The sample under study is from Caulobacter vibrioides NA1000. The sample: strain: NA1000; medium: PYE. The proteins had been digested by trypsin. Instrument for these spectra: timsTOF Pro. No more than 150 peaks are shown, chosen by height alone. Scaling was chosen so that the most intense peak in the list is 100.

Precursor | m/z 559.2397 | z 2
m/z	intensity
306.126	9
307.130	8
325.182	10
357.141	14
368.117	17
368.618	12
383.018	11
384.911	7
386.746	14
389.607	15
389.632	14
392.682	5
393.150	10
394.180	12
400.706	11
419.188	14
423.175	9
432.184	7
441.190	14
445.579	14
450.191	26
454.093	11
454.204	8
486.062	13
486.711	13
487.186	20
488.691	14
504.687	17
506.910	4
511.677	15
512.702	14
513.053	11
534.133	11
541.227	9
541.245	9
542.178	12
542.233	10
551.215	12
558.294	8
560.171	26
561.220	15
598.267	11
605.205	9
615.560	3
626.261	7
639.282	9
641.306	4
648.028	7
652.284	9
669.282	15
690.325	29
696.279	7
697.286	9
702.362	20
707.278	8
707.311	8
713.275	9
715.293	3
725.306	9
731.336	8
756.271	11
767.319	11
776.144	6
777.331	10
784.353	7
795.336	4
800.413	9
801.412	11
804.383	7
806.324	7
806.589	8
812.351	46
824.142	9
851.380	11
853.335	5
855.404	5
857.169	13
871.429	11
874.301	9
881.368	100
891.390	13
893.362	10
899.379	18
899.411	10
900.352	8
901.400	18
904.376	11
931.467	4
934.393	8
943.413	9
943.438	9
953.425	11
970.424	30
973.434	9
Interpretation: SSGAHTGDVSAE, probability 98%
Modifications: none
Formula: C43H68N14O21
Matched intensity: 26%
Bond coverage: 7 of 11
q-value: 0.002
Protein match: Triosephosphate isomerase (tpiA, Q9A733)
Neutral mass: 1116.465 Da
Peptide ends: one end was not made by the enzyme
Peak assignments: y3 at 306.126 | b8²⁺ at 357.141 | b10-H2O²⁺ at 441.190 | b10²⁺ at 450.191 | b6 at 541.245 | b7 at 598.267 | b8 at 713.275 | a9 at 784.353 | b9 at 812.351 | b10-H2O at 881.368 | b10 at 899.379 | y10 at 943.413 | b11 at 970.424